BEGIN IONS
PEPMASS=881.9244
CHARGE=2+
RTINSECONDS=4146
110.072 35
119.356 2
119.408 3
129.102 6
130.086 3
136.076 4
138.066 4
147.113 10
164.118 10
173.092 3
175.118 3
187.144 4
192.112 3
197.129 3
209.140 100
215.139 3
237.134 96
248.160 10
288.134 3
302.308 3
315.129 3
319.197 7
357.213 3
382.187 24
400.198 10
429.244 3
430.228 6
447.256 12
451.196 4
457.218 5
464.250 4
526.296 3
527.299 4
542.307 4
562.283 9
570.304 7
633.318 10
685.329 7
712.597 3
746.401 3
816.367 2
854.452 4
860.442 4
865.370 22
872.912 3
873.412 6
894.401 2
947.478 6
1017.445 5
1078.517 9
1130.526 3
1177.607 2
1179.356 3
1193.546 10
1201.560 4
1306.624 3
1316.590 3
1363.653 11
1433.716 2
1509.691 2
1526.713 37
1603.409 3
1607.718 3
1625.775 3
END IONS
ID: HVYGIDMSNIADQATK, probability 99%
PTMs: none
Calculated monoisotopic mass: 1761.8356 Da
Explained intensity: 82%
Bond coverage: 15 of 15
Source protein: type I protein arginine methyltransferase (A0A0F7SIC6)
Location: 86-101
Taxon: Phaffia rhodozyma
Peak identities: 147.113 y1, 248.160 y2, 319.197 y3, 447.256 y4, 562.283 y5, 633.318 y6, 746.401 y7, 860.442 y8, 947.478 y9, 1078.517 y10, 1193.546 y11, 1306.624 y12, 1363.653 y13, 1526.713 y14, 1625.775 y15, 237.134 b2, 400.198 b3, 457.218 b4, 570.304 b5, 685.329 b6, 816.367 b7, 1017.445 b9, 1130.526 b10, 1201.560 b11, 1316.590 b12, 129.102 y1-H2O, 130.086 y1-NH3, 429.244 y4-H2O, 430.228 y4-NH3, 1509.691 y14-NH3, 382.187 b3-H2O, 209.140 a2, 542.307 a5, 872.912 prec-H2O^2+, 873.412 prec-NH3^2+, 173.092 int AT, 315.129 int ADQ, 110.072 imm. H, 136.076 imm. Y

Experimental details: Taxon: Phaffia rhodozyma. Conditions of this sample: strain: CBS 6938; material: cells; time: 12 h culture; extract: K-ε-GG ubiquitin remnant peptide enrichment. The digesting enzyme was trypsin. Fragment spectra were generated by HCD and measured on Q Exactive HF-X.